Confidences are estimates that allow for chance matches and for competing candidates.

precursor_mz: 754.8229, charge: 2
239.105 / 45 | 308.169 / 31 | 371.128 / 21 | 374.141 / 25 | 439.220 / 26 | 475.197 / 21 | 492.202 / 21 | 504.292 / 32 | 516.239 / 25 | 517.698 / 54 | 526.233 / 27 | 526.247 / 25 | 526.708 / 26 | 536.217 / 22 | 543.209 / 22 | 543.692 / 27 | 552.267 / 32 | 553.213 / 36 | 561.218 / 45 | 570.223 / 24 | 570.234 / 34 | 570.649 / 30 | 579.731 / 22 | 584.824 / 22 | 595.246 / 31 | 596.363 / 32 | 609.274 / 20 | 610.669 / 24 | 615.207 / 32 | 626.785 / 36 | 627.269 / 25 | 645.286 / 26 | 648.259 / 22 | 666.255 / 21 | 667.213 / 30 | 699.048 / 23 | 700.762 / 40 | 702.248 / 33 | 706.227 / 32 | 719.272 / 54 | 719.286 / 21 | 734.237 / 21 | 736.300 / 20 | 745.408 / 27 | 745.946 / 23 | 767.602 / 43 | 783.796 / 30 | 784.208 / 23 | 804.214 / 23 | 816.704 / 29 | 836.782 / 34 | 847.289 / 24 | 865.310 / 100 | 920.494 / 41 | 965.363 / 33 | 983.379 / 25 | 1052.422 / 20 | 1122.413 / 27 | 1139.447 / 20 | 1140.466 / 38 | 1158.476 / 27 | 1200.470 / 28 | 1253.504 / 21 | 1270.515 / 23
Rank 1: STNNGNMYTSSLYG
Estimated probability: 90%
Calculated monoisotopic mass: 1507.6249 Da
Precursor mass error: +4.2 ppm
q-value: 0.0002
Source protein: Hydroxymethylglutaryl-CoA synthase, mitochondrial (Hmgcs2, P54869)
Protein's organism: Mus musculus
Residues the ladder does not order: S1-M7, Y8-T9, S11-L12, Y13-G14
Marked peaks: 865.310 b8-NH3; 719.272 b7; 239.105 y2; 965.363 b9-H2O; 702.248 b7-NH3; 439.220 y4; 526.247 y5; 983.379 b9; 570.223 b6-H2O; 1270.515 b12; 1253.504 b12-NH3; 1139.447 b11-H2O; 609.274 y6-H2O; 1052.422 b10-H2O

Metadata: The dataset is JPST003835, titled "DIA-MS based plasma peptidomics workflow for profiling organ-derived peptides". Sample species: Mus musculus. Conditions of this sample: material: liver; extract: endogenous peptide extract. Proteolytic digestion was not part of the sample preparation. The instrument in this experiment was timsTOF HT.